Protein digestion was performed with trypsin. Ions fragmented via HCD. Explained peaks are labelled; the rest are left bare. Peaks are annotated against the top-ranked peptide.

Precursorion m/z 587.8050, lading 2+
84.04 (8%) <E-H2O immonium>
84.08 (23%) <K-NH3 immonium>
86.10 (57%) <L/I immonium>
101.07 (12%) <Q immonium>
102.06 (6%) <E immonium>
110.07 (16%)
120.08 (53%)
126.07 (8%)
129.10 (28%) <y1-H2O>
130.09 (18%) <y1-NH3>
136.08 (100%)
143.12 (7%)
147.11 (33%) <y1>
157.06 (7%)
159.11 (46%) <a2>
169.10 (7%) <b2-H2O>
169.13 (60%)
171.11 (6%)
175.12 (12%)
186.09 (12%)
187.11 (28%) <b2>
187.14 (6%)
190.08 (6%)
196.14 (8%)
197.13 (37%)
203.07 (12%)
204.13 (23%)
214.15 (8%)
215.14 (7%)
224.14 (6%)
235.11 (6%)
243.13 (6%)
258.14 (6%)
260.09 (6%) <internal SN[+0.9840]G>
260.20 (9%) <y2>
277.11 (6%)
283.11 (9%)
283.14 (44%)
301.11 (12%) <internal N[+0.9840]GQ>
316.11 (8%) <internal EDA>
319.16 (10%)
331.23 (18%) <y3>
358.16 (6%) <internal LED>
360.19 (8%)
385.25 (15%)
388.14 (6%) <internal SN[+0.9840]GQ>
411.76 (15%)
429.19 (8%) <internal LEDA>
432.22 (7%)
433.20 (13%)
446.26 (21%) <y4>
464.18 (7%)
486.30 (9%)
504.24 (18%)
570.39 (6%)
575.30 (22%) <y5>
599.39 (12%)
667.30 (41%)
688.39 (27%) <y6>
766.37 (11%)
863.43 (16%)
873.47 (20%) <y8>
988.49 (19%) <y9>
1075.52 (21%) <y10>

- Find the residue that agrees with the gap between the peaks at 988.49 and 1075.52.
  The gap comes to 87.03. The residue that fits is serine (S), residue mass 87.03.

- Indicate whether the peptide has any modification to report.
  Yes. Mods: deamidation on N3.

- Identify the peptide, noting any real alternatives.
  VSN[+0.9840]GQLEDALK (confidence 90%)